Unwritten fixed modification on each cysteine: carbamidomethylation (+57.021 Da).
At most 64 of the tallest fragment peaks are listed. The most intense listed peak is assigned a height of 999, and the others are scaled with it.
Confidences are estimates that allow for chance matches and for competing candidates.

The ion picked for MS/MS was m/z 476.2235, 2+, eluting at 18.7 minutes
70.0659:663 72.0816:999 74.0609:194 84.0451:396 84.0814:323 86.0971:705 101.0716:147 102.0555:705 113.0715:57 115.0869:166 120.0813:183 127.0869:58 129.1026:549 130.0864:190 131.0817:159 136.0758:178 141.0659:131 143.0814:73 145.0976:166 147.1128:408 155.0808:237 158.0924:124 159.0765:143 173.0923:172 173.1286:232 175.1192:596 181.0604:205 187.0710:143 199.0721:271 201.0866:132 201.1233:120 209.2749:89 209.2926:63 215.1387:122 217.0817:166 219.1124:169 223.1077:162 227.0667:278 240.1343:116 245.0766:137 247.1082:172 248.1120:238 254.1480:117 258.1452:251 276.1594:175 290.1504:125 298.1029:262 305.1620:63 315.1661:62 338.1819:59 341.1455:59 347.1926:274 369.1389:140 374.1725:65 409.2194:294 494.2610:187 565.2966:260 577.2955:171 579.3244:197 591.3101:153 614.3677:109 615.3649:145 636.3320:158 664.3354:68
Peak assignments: y1+ at 147.1128; y3+ at 347.1926; y4+ at 494.2610; y5+ at 565.2966; y6+ at 636.3320; b2+ at 245.0766; y1-H2O+ at 129.1026; y1-NH3+ at 130.0864; y2-H2O+ at 258.1452; b2-H2O+ at 227.0667; b3-H2O+ at 298.1029; b4-H2O+ at 369.1389; a1+ at 102.0555; a2+ at 217.0817; AAF internal at 290.1504; E-H2O immonium at 84.0451; K-NH3 immonium at 84.0814; F immonium at 120.0813
Potential peptides:
1. EDAAAFAEK - 0.99
Formula: C41H62N10O16 | Theoretical neutral mass: 950.4345 Da | Error: -2.2 ppm | Share of listed intensity explained: 36% | Bond coverage: 6 of 8 | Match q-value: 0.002 | Protein match: NADH dehydrogenase [ubiquinone] iron-sulfur protein 4, mitochondrial (NDUFS4, A0ABI7XQT1) | Protein's organism: Felis catus | Neutral mass: 950.432 Da | Order taken from the database: E1-D2, A7-E8

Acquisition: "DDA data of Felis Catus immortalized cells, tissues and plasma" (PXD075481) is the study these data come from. This sample is of Felis catus origin. The proteins had been digested by trypsin. The measurements used Q Exactive HF as the mass spectrometer and HCD for fragmentation.